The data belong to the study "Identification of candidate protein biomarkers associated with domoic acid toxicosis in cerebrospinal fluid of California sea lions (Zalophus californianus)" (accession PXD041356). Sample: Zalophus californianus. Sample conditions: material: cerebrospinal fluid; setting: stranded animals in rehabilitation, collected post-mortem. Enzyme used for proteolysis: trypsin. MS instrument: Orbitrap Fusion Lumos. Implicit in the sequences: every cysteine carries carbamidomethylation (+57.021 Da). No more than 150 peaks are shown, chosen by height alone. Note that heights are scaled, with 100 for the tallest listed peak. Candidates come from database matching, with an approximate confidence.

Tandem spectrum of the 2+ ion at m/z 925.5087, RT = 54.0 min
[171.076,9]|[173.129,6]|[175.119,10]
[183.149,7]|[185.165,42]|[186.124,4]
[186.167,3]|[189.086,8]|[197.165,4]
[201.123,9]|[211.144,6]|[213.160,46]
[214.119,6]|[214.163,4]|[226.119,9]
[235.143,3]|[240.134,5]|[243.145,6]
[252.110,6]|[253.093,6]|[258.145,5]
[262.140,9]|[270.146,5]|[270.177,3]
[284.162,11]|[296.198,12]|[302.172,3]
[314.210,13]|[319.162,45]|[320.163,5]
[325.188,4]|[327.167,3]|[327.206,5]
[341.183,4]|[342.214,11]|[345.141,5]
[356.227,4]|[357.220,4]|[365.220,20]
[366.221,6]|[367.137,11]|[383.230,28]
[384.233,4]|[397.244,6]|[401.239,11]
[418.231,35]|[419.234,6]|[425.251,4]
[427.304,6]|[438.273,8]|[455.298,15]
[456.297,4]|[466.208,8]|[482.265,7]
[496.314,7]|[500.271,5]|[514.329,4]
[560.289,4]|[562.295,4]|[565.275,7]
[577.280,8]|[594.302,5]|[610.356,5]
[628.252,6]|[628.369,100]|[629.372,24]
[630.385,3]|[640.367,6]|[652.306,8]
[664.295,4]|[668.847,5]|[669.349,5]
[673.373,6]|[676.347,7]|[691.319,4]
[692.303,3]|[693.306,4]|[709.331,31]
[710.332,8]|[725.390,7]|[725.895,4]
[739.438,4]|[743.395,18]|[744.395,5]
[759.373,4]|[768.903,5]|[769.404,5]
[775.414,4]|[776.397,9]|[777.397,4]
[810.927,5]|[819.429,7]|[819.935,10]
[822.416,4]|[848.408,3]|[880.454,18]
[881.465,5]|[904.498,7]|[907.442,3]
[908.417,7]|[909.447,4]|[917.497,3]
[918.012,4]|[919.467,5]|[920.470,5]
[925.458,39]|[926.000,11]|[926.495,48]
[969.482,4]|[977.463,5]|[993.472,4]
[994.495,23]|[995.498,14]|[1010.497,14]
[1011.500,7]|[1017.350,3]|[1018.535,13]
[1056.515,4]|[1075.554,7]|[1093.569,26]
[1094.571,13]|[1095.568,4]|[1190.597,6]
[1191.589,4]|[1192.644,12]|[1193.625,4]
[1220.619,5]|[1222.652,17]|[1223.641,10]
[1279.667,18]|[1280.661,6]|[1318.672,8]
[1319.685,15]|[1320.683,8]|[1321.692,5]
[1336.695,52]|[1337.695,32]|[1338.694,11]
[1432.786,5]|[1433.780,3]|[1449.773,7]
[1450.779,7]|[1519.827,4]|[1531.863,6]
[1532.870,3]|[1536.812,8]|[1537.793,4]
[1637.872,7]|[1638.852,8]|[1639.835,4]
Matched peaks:
262.140 y2
319.162 y3
418.231 y4
628.369 y6
743.395 y7
880.454 y8
994.495 y9
1093.569 y10
1192.644 y11
1279.667 y12
1336.695 y13
668.847 y13(2+)
1449.773 y14
725.390 y14(2+)
1536.812 y15
768.903 y15(2+)
1637.872 y16
819.429 y16(2+)
213.160 b2
314.210 b3
401.239 b4
514.329 b5
1222.652 b12
1319.685 b13
1432.786 b14
1531.863 b15
610.356 y6-H2O
977.463 y9-NH3
1075.554 y10-H2O
1318.672 y13-H2O
810.927 y16-NH3(2+)
296.198 b3-H2O
383.230 b4-H2O
496.314 b5-H2O
640.367 b7-H2O
739.438 b8-H2O
185.165 a2
171.076 int. TS-H2O
173.129 int. VT-CO
183.149 int. PI-CO
186.124 int. VN-CO
189.086 int. TS
201.123 int. VT
211.144 int. PI
214.119 int. VN
240.134 int. SIG-H2O
252.110 int. NH
253.093 int. HD
258.145 int. SIG
284.162 int. TSI-H2O
302.172 int. TSI
367.137 int. NHD
466.208 int. VNHD
482.265 int. PIVGD
186.167 a2 13C
214.163 b2 13C
320.163 y3 13C
384.233 b4-H2O 13C
419.234 y4 13C
629.372 y6 13C
669.349 y13(2+) 13C
725.895 y14(2+) 13C
744.395 y7 13C
769.404 y15(2+) 13C
819.935 y16(2+) 13C
881.465 y8 13C
995.498 y9 13C
1094.571 y10 13C
1095.568 y10 13C2
1280.661 y12 13C
1320.683 b13 13C
1321.692 b13 13C2
1337.695 y13 13C
1338.694 y13 13C2
1433.780 b14 13C
1450.779 y14 13C
1532.870 b15 13C
Peptide call: LVTSIGSVVNHDPIVGDK
Est. probability: 99%
Alternatives: n/a
Modified residues: none
Chemical formula: C81H136N22O27
Mass error: +4.5 ppm
Order taken from the database: L1-V2, D17-K18